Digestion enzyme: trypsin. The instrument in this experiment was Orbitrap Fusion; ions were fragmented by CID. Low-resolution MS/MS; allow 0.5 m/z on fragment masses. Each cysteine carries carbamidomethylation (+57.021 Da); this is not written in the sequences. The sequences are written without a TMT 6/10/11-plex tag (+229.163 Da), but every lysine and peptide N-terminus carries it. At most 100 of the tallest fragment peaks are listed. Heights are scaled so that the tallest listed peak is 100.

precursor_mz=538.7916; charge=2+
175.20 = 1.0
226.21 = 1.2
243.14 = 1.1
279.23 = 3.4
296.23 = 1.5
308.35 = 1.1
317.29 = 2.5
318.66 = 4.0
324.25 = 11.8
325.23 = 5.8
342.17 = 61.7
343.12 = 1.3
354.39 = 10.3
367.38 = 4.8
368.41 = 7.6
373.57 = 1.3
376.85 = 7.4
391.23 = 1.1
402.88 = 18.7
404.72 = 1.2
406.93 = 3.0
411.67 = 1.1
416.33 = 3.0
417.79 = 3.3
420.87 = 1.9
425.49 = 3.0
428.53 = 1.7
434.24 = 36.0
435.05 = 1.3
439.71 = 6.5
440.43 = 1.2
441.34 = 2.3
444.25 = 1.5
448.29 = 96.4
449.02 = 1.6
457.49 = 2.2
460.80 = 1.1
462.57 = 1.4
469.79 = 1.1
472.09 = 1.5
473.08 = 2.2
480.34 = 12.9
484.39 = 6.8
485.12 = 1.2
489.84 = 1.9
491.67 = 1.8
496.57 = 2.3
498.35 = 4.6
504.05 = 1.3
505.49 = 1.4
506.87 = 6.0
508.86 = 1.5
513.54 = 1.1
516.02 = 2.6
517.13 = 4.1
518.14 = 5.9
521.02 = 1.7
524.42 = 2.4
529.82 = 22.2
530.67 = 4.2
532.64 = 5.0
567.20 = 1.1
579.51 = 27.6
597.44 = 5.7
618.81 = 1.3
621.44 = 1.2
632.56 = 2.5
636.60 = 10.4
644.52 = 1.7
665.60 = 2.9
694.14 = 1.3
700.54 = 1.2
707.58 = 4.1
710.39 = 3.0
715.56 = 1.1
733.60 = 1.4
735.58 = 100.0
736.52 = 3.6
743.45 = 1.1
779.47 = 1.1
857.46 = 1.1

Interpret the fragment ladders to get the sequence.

The precursor appears at m/z 538.7916 with charge 2+; its neutral mass is 1075.569 Da.

The y series goes from the C-terminus, and its starting value is water plus a proton (19.018):
y2 342.17: +323.15 = a gap (could be C(+57.02) + Y, or H + W, in either order)
y3 441.34: +99.17 = V
y4 498.35: +57.01 = G
y5 597.44: +99.09 = V
y6 710.39: +112.95 = L/I
From the last y ion up to MH+: 366.19 = H with the terminal +229.16

The b series is read from the N-terminus and starts from a proton (1.007):
b1 367.38: +366.37 = H with the terminal +229.16
b3 579.51: +212.13 = a gap (could be D + P, or L/I + V, in either order)
b4 636.60: +57.09 = G
b5 735.58: +98.98 = V
From the final b ion to the full peptide (MH+, water subtracted): 322.99 = a gap (could be C(+57.02) + Y, or H + W, in either order)

Together the steps give HLVGV{323.15}, with each open stretch written as its mass. L = Leu or Ile.

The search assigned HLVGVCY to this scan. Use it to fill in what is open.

C[+57.0215]Y accounts for the 323.15 gap (calc. 323.094).
Whole peptide: calculated 1075.569 Da, measured 1075.569.

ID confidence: 0.98
Peaks accounted for: y2-H2O+ = 324.25, y2+ = 342.17, b1+ = 367.38, y3+ = 441.34, b6++ = 448.29, b2+ or y4-H2O+ = 480.34, y4+ = 498.35, precursor-H2O++ = 529.82, b3+ = 579.51, y5+ = 597.44, b4+ = 636.60, a5+ = 707.58, y6+ = 710.39, b5+ = 735.58, b5+ isotope = 736.52